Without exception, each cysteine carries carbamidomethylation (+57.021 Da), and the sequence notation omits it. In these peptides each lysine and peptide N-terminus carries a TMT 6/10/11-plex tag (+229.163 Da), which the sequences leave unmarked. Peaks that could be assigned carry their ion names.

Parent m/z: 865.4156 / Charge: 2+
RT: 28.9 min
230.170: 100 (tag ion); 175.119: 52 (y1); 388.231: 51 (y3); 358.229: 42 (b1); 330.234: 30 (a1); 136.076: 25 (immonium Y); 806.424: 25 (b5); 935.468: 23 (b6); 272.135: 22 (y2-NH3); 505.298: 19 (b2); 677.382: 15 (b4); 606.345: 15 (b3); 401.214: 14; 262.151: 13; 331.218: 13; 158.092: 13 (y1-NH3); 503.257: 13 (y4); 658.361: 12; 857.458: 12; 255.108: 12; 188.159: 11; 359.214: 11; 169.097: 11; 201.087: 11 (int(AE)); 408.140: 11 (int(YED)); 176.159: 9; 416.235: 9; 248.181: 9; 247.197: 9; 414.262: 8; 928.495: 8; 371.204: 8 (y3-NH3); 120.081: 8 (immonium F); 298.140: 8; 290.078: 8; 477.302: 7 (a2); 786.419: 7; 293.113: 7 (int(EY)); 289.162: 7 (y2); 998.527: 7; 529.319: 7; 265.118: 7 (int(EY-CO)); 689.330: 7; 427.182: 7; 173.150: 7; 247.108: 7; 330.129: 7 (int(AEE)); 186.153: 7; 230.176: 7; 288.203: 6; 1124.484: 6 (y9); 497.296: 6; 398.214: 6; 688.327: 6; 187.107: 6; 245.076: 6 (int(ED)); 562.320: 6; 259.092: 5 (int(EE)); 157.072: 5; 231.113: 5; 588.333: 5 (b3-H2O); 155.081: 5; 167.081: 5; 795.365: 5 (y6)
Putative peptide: QFTAEEYEDVNR
Conf.: confident
Elemental formula: C72[13C]4H113N18[15N]O27
Precursor mass error: +0.5 ppm
Backbone bonds with an ion: 10 of 11
From protein: Phospholipid-transporting ATPase (Atp11b, A0A8I6ATU1)
Species: Rattus norvegicus
Residues the ladder does not order: Y7-E8

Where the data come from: organism=Rattus norvegicus. Sample conditions: material: whole brain. Proteins were proteolysed with trypsin. Acquisition: HCD on Orbitrap Fusion.